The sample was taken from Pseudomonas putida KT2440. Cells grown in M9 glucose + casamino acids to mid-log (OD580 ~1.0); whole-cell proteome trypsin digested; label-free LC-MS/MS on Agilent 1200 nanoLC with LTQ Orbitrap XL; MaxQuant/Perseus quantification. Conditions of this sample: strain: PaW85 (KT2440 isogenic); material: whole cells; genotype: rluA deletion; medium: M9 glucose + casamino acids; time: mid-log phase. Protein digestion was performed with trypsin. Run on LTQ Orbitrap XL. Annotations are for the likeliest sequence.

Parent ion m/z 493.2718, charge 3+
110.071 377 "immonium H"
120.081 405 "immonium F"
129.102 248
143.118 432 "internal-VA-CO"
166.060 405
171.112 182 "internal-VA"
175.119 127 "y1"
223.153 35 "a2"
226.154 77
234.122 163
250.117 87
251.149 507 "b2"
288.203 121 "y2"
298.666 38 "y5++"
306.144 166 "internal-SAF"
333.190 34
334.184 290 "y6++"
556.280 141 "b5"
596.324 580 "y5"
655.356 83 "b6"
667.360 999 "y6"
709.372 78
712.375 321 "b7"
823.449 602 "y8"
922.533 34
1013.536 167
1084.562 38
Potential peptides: {"IHSAFVGVAGNHIR": "firm"}
PTMs: none
Molecular formula: C66H104N22O17
Theoretical neutral mass: 1476.7950 Da
Precursor mass error: -1.0 ppm
Cleavages seen: 8 of 13
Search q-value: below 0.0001
From protein: Cell division protein FtsA (ftsA, Q88N72)
Residues: 76-89
Precursor neutral mass: 1476.794 Da